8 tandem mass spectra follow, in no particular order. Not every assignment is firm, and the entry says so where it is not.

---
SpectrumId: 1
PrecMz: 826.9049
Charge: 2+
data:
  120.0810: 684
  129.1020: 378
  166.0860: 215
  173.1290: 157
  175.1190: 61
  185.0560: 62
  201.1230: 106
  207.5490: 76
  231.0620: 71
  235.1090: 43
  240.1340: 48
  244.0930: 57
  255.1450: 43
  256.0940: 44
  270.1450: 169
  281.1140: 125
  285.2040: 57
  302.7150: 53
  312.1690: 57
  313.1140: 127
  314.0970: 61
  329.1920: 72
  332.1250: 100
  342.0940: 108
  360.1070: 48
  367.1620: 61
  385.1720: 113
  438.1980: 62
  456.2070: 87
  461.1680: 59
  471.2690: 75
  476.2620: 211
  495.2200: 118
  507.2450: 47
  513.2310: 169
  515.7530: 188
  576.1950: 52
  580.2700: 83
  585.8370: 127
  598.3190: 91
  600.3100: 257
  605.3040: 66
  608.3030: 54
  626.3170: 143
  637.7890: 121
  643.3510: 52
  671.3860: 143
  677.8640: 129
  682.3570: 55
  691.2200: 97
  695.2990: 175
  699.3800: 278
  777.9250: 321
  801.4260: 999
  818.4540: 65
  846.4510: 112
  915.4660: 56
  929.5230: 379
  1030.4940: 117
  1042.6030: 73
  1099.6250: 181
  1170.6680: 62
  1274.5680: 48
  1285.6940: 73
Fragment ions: {"Imm-F": 120.0810, "a2": 173.1290, "y1": 175.1190, "b2": 201.1230, "internal DAG": 244.0930, "y2-NH3": 255.1450, "b3-H3PO4": 270.1450, "y3-NH3": 312.1690, "y3": 329.1920, "b4-H3PO4": 385.1720, "b5-H3PO4": 456.2070, "y4": 476.2620, "b6-H3PO4": 513.2310, "b10-H2O^2+": 515.7530, "b11-H2O^2+": 580.2700, "y11^2+": 585.8370, "y5": 605.3040, "b7-H3PO4": 626.3170, "y12^2+": 643.3510, "y13-H3PO4^2+": 677.8640, "precursor-H3PO4^2+": 777.9250, "y7": 801.4260, "y8": 929.5230, "b10-H2O": 1030.4940, "y9": 1042.6030, "y10": 1099.6250, "y11": 1170.6680, "y12": 1285.6940}
Sequences that fit:
1. SLS(+79.97)DAGIKPVEFGPR (99%)
Protein match: Universal stress protein family domain-containing protein (NCU04807, V5IKM4) | Residues: 144-158

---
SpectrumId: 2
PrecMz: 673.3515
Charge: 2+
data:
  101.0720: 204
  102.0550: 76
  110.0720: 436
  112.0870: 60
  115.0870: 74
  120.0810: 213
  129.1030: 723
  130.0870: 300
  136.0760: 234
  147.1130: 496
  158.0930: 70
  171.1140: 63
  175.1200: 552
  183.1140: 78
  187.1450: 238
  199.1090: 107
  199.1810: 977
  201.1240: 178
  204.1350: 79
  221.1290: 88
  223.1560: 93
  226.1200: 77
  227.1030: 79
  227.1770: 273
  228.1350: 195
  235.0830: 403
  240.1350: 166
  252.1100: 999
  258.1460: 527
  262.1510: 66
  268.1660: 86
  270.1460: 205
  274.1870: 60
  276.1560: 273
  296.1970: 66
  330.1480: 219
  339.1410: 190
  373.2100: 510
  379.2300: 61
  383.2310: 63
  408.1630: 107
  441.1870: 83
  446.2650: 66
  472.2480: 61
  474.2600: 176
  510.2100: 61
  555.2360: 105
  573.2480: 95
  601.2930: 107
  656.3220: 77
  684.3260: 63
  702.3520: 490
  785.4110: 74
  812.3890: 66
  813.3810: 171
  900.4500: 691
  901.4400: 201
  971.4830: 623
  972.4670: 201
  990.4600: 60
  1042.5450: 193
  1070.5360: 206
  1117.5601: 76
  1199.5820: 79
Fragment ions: {"Imm-E": 102.0550, "Imm-R-NH3": 112.0870, "y1-H2O": 129.1030, "y1-NH3": 130.0870, "y1": 147.1130, "b2-H2O": 183.1140, "b2": 201.1240, "y2-H2O": 258.1460, "y2": 276.1560, "y7^2+": 373.2100, "y4": 446.2650, "b5": 601.2930, "b7": 785.4110, "b8": 900.4500, "b9": 971.4830, "y9-NH3": 972.4670, "b10": 1070.5360, "b11": 1199.5820}
Sequences that fit:
1. LSREDLADAVEK (99%)
Protein match: Nucleolar protein 9 (nop9, Q7S5H0) | Residues: 452-463

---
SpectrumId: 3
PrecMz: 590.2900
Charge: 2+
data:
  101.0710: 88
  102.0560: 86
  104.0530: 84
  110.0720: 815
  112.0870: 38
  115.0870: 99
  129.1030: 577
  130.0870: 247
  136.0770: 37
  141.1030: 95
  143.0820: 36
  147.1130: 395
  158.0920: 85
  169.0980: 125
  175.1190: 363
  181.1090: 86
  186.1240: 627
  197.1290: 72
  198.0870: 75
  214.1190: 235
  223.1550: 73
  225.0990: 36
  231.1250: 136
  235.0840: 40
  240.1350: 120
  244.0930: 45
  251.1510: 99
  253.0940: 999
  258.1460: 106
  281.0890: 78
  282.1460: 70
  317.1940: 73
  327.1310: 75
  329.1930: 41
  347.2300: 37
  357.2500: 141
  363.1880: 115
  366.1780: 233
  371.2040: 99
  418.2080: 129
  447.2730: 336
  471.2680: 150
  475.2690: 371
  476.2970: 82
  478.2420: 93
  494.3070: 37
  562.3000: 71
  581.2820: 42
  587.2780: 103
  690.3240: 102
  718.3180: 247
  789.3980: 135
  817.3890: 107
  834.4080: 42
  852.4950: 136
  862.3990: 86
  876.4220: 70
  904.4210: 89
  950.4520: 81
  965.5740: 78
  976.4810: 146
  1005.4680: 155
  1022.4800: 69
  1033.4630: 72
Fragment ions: {"Imm-E": 102.0560, "Imm-M": 104.0530, "Imm-R-NH3": 112.0870, "y1-H2O": 129.1030, "y1-NH3": 130.0870, "y1": 147.1130, "y2-H2O": 258.1460, "y3": 363.1880, "b3": 371.2040, "precursor-H2O^2+": 581.2820, "b5": 587.2780, "a6": 690.3240, "b6": 718.3180, "a7": 789.3980, "b7": 817.3890, "a8": 876.4220, "b8": 904.4210, "a9": 1005.4680, "b9": 1033.4630}
Sequences that fit:
1. RVDESMVSEK (99%)
Protein match: Small ribosomal subunit protein mS29 (rsm23, Q7SD06) | Residues: 438-447

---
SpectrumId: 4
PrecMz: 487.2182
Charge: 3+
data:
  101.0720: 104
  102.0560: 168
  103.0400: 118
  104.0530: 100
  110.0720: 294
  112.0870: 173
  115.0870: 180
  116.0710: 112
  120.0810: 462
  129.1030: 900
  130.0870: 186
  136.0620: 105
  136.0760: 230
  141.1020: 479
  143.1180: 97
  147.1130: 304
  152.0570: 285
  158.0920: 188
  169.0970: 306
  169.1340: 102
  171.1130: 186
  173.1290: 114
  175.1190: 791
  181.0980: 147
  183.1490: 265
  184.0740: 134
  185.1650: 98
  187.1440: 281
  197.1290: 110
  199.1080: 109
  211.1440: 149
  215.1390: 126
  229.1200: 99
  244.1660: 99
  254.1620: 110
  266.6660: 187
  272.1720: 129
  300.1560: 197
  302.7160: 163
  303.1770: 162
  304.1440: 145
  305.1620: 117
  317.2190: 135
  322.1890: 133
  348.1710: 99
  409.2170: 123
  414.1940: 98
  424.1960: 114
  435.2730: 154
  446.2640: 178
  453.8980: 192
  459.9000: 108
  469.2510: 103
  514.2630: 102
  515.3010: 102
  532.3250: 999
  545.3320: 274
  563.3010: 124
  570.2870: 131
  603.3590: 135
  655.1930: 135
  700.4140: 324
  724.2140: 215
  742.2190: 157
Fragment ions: {"Imm-M": 104.0530, "Imm-R-NH3": 112.0870, "Imm-F": 120.0810, "y1-NH3": 158.0920, "y1": 175.1190, "y4^2+": 266.6660, "b2": 304.1440, "y2-NH3": 305.1620, "y2": 322.1890, "y3": 435.2730, "y4-NH3": 515.3010, "y4": 532.3250, "y5": 603.3590, "b5-H2O": 655.1930, "y6": 700.4140, "b6-H2O": 742.2190}
Sequences that fit:
1. RM(+15.99)S(+79.97)DSSPAPLFR (55%)
2. RM(+15.99)SDSS(+79.97)PAPLFR (25%)
3. RM(+15.99)SDS(+79.97)SPAPLFR (15%)
Too few site-determining ions to place the modification firmly.
Protein match: TORC1 growth control complex subunit Kog1 (NCU00621, Q7SI31) | Residues: 98-109

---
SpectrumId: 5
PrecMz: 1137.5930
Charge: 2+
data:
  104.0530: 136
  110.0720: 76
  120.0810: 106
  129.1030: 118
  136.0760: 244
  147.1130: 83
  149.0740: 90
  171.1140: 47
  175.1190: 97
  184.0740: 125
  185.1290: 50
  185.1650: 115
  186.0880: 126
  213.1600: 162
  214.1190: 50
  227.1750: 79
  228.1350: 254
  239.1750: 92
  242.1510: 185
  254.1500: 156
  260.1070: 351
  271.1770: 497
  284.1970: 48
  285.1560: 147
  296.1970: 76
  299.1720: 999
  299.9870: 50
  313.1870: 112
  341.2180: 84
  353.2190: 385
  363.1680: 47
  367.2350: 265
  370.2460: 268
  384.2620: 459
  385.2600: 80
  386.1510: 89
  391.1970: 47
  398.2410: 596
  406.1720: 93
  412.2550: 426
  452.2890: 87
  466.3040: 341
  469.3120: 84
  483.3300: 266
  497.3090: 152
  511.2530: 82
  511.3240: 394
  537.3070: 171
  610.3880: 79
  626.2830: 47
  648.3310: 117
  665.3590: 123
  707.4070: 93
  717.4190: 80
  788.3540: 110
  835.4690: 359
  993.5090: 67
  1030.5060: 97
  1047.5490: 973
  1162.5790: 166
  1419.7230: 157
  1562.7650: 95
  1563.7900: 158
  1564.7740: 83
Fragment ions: {"Imm-M": 104.0530, "y1-H2O": 129.1030, "Imm-Y": 136.0760, "y1": 147.1130, "b2": 171.1140, "internal AL": 185.1290, "internal LV-CO": 185.1650, "internal GGA": 186.0880, "internal LV": 213.1600, "internal VN": 214.1190, "b3": 228.1350, "internal LQ": 242.1510, "a4": 271.1770, "internal ALV": 284.1970, "b4": 299.1720, "internal VVN": 313.1870, "internal GALV": 341.2180, "a5": 384.2620, "internal NYL": 391.1970, "internal QNY": 406.1720, "b5": 412.2550, "a6": 483.3300, "internal PDGLQ": 511.2530, "b6": 511.3240, "y4": 537.3070, "b7": 610.3880, "y5-NH3": 648.3310, "y5": 665.3590, "b8-NH3": 707.4070, "y7": 835.4690, "y9": 1047.5490, "y10": 1162.5790, "y13": 1419.7230}
Sequences that fit:
1. LGGALVVNMGTVDPDGLQNYLK (99%)
Protein match: Thiamine-phosphate pyrophosphorylase (NCU11173, A7UVT5) | Residues: 299-320

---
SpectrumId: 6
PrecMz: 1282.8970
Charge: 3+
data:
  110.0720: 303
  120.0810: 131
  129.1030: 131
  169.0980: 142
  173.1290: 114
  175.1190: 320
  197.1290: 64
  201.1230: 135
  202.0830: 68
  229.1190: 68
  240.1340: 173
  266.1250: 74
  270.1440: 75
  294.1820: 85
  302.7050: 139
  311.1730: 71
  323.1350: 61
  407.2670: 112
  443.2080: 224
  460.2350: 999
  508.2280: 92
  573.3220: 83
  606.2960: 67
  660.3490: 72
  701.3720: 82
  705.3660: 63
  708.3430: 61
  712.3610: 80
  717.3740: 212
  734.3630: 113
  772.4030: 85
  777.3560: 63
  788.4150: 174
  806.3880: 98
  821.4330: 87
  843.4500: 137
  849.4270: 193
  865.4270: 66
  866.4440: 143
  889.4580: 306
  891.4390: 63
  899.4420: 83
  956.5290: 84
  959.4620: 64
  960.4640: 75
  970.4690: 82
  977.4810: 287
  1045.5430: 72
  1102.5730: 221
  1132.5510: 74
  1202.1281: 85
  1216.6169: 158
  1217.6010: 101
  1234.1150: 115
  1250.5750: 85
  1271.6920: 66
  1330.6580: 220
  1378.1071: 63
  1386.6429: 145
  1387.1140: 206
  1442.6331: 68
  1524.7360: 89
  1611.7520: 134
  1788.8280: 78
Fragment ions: {"Imm-H": 110.0720, "Imm-F": 120.0810, "a2": 173.1290, "y1": 175.1190, "b2": 201.1230, "internal HQ": 266.1250, "b3-H3PO4": 270.1440, "y4-NH3": 443.2080, "y4": 460.2350, "y5": 573.3220, "y6": 660.3490, "b8-H3PO4": 712.3610, "y7": 717.3740, "y15^2+": 734.3630, "y8": 788.4150, "y17^2+": 806.3880, "b9-H3PO4": 849.4270, "y9": 889.4580, "y19^2+": 899.4420, "y21^2+": 970.4690, "b10-H3PO4": 977.4810, "y11": 1045.5430, "y12": 1102.5730, "y13": 1216.6169, "y14": 1330.6580, "y28-NH3^2+": 1378.1071, "y28^2+": 1386.6429, "y16": 1524.7360, "y17": 1611.7520}
Sequences that fit:
1. SIS(+79.97)SLGNAHQPNFDDEDAASVSGHNNGGVTAGSIPGMR (65%)
2. SISS(+79.97)LGNAHQPNFDDEDAASVSGHNNGGVTAGSIPGMR (30%)
Too few site-determining ions to place the modification firmly.
Protein match: CAP-Gly domain-containing protein (NCU07400, Q7S1L4) | Residues: 300-337

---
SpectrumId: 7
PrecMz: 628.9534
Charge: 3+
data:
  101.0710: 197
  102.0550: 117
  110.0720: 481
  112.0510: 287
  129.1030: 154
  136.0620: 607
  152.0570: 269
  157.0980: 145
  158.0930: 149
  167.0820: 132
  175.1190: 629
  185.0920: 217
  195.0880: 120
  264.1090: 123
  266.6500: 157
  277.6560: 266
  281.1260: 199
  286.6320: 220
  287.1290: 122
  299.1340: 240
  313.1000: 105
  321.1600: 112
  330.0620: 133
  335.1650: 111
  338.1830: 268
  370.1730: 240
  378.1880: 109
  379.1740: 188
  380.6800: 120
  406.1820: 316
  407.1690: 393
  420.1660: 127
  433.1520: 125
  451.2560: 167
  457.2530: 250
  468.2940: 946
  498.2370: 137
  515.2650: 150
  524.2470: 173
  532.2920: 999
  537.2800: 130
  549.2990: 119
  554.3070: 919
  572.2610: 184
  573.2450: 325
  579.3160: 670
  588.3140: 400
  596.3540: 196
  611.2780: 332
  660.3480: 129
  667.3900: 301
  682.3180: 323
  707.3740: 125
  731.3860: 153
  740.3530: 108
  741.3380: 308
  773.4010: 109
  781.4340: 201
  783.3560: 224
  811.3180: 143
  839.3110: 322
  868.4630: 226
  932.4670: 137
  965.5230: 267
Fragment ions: {"a1": 101.0710, "Imm-H": 110.0720, "y1-NH3": 158.0930, "y1": 175.1190, "y4^2+": 266.6500, "internal PSN-H2O": 281.1260, "internal PSN": 299.1340, "internal APSN": 370.1730, "b4-H2O": 406.1820, "b4-NH3": 407.1690, "b8-NH3^2+": 420.1660, "internal PS(+79.97)PA": 433.1520, "y4-CH4SO": 468.2940, "y9^2+": 515.2650, "y4": 532.2920, "y5-CH4SO": 596.3540, "y5": 660.3480, "y6-CH4SO": 667.3900, "y6": 731.3860, "y7-CH4SO": 781.4340, "b8-NH3": 839.3110, "y8-CH4SO": 868.4630, "y8": 932.4670, "y9-CH4SO": 965.5230}
Sequences that fit:
1. QTGHPS(+79.97)PAPSNAQPM(+15.99)IR (85%)
Protein match: General negative regulator of transcription subunit 4 (NCU04073, Q7RZE6) | Residues: 266-282

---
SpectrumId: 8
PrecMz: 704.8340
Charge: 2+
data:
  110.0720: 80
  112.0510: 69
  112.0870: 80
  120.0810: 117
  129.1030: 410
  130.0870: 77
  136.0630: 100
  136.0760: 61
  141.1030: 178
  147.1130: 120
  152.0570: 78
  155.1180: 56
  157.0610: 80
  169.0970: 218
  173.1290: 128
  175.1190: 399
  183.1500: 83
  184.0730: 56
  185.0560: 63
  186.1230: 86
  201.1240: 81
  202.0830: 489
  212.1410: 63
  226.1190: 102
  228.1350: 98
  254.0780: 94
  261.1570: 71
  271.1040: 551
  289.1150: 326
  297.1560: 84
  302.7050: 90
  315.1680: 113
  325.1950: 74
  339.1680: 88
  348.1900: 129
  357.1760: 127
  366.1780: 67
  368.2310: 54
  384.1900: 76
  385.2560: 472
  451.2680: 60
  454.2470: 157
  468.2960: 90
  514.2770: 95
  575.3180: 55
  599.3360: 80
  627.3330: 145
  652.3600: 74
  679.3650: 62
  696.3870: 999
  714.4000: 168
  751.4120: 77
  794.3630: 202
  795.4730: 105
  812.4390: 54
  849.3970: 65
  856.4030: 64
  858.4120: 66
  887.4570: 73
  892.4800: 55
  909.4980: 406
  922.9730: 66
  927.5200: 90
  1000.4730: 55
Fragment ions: {"Imm-R-NH3": 112.0870, "internal SI-CO": 173.1290, "y1": 175.1190, "b2-H2O": 184.0730, "b2-NH3": 185.0560, "internal SI": 201.1240, "b2": 202.0830, "internal IN": 228.1350, "b3-H2O": 271.1040, "b3": 289.1150, "internal NSI-H2O": 297.1560, "internal NSI": 315.1680, "y3-NH3": 368.2310, "b4-H2O": 384.1900, "y3": 385.2560, "y4-H3PO4": 468.2960, "y5-H3PO4": 599.3360, "y6-H3PO4": 696.3870, "y6": 794.3630, "y8-H3PO4": 909.4980}
Sequences that fit:
1. SNSINVPMT(+79.97)PIR (99%)
Protein match: Calcium-transporting ATPase (nca-2, Q1K6I5) | Residues: 1314-1325

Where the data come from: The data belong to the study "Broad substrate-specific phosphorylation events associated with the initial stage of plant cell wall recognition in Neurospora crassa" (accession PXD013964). Sample organism: Neurospora crassa. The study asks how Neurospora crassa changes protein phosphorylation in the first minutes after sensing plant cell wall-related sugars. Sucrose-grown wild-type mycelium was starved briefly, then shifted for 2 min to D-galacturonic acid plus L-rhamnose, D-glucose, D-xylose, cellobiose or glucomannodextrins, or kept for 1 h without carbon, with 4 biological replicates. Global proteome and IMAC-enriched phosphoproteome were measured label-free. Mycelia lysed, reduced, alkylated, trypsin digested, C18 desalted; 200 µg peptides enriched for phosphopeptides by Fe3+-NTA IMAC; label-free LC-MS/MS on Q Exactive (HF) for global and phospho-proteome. The proteins had been digested by trypsin.